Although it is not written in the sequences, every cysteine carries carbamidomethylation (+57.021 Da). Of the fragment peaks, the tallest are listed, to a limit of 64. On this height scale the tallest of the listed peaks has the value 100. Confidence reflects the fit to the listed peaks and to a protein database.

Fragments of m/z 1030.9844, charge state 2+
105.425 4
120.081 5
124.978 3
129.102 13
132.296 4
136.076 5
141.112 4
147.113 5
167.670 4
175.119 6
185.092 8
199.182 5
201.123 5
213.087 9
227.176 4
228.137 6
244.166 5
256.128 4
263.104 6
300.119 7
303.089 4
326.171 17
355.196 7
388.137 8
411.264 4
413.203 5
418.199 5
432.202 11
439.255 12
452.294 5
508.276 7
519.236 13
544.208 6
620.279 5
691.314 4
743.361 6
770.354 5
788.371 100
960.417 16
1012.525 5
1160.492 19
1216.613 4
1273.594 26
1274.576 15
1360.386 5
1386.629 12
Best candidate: FDSPDLLLEAGDPATSPCR (near certain, 99%)
Modifications: only the fixed ones; Calculated mass: 2059.9521 Da; Precursor mass error: +1.1 ppm; Explained intensity: 66%; Backbone bonds with an ion: 10 of 18; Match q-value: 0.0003; Measured neutral mass: 2059.954 Da; Stretches of unproven order: F1-D2, S3-L7, E9-A10, G11-D12, P17-C18
Peak labels: 120.081 imm(F), 175.119 y1, 185.092 internal SP, 199.182 internal LL-28, 213.087 internal PD, 227.176 internal LL, 263.104 b2, 300.119 internal DSP, 326.171 internal PDL, 413.203 internal SPDL, 432.202 y3, 439.255 internal PDLL, 519.236 y4, 544.208 b5-18, 620.279 y5, 691.314 y6, 770.354 y7-18, 788.371 b7, 960.417 y9, 1160.492 y11, 1273.594 b12

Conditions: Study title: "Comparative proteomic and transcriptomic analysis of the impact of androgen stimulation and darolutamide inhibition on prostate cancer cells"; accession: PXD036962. Species of origin: Homo sapiens. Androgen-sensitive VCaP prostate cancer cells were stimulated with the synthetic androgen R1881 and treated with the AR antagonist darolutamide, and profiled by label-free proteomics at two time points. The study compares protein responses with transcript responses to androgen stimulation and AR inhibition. Recorded for this sample: strain: VCaP; material: prostate cancer cell line. The peptides result from digestion with trypsin. The spectra come from Q Exactive Plus, and fragmentation was by HCD.